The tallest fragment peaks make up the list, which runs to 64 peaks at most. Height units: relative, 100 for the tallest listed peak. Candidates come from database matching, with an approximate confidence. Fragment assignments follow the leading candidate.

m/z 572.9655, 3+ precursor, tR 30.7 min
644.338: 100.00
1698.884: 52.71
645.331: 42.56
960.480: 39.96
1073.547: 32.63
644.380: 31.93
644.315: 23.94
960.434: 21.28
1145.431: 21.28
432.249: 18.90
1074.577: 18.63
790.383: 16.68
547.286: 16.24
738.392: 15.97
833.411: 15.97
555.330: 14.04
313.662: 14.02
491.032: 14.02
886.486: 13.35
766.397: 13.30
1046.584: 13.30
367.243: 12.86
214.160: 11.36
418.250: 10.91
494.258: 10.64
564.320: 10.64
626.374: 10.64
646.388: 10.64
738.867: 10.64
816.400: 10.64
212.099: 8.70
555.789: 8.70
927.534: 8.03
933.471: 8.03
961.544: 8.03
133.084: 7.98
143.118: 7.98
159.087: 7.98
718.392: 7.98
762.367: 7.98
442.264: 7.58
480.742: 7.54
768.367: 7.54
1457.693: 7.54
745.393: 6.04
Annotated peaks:
644.338 y6
960.480 b8
1073.547 b9
644.315 b5-NH3
432.249 y4
790.383 b6
547.286 y5
313.662 y6-H2O++
927.534 y9
480.742 b8++
First choice: FDREIEIGIPDSIGR 0.90
Mods: none
Mass error: -5.6 ppm
Bond coverage: 5 of 14
Neutral mass: 1715.875 Da
Residues the ladder does not order: F1-E6, I7-G8, S12-R15

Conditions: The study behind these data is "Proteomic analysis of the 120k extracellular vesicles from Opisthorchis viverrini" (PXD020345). In terms of species, the sample is from Opisthorchis viverrini. Enzyme: trypsin. Source instrument: TripleTOF 6600.